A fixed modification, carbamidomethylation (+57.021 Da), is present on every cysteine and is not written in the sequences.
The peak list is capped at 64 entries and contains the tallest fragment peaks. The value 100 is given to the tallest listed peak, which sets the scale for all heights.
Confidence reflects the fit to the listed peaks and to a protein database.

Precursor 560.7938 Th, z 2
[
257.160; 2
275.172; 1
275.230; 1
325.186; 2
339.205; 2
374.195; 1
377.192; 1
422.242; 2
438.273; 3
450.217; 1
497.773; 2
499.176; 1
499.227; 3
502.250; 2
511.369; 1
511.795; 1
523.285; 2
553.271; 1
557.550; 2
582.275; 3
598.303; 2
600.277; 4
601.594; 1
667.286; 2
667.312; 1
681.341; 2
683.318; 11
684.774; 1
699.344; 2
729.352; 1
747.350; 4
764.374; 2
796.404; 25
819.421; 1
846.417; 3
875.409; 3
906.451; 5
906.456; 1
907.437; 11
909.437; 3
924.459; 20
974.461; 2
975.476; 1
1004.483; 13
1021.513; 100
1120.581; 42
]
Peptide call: VPQICTFQK, probability 99%
PTMs: only the fixed ones
Elemental formula: C50H81N13O14S
Precursor mass error: -1.4 ppm
Share of listed intensity explained: 88%
Cleavages seen: 8 of 8
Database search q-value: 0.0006
Order not shown by the fragments: none
What each peak is: 257.160: y2-H2O; 275.172: y2; 325.186: b3; 339.205: internal PQI; 422.242: y3; 438.273: b4; 502.250: y8-H2O++; 523.285: y4; 598.303: b5; 600.277: internal PQICT; 681.341: b6-H2O; 683.318: y5; 699.344: b6; 747.350: internal PQICTF; 796.404: y6; 846.417: b7; 906.451: y7-H2O; 907.437: y7-NH3; 924.459: y7; 974.461: b8; 1004.483: y8-NH3; 1021.513: y8; 1120.581: precursor

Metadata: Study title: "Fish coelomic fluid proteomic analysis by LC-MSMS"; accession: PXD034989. Conditions of this sample: organism: Oncorhynchus mykiss. The peptides come from proteins digested with trypsin. Spectra from timsTOF Pro.